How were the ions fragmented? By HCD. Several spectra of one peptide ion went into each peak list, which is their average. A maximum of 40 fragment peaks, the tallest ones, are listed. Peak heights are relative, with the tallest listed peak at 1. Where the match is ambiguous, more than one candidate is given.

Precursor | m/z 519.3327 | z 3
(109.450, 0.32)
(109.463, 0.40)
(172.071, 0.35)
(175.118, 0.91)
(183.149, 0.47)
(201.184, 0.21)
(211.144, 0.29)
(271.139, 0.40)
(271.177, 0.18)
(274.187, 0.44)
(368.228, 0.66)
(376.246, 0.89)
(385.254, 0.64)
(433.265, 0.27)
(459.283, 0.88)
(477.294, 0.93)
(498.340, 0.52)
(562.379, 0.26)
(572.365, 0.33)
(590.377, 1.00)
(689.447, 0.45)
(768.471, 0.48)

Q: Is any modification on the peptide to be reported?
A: Yes - an iTRAQ 8-plex tag on the N-terminus.

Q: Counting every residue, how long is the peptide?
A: 12 amino acid residues.

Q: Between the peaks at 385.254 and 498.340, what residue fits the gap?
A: The gap equals 113.086 and corresponds to leucine or isoleucine (L/I), which has a residue mass of 113.084.

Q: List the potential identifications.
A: [+304.2054]-ATLVVGNVLPLR
Conf.: 99%
Runners-up: none close

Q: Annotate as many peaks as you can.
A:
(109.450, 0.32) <none>
(109.463, 0.40) <none>
(172.071, 0.35) <int(GN)>
(175.118, 0.91) <y1>
(183.149, 0.47) <int(LP-CO)>
(201.184, 0.21) <none>
(211.144, 0.29) <int(LP)>
(271.139, 0.40) <int(VGN)>
(271.177, 0.18) <y2-NH3>
(274.187, 0.44) <none>
(368.228, 0.66) <y3-NH3>
(376.246, 0.89) <b1>
(385.254, 0.64) <y3>
(433.265, 0.27) <none>
(459.283, 0.88) <b2-H2O>
(477.294, 0.93) <b2>
(498.340, 0.52) <y4>
(562.379, 0.26) <a3>
(572.365, 0.33) <b3-H2O>
(590.377, 1.00) <b3>
(689.447, 0.45) <b4>
(768.471, 0.48) <y7>

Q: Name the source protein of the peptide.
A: Large ribosomal subunit protein uL2z (RPL8A, P46286), residues 94 to 105; the same sequence is also encoded elsewhere (other genes: 1).

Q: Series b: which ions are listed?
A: b1, b2, b3 and b4.

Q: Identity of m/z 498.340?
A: The ion observed at m/z 498.340 is y4. It represents the last 4 residues (LPLR), charge 1+.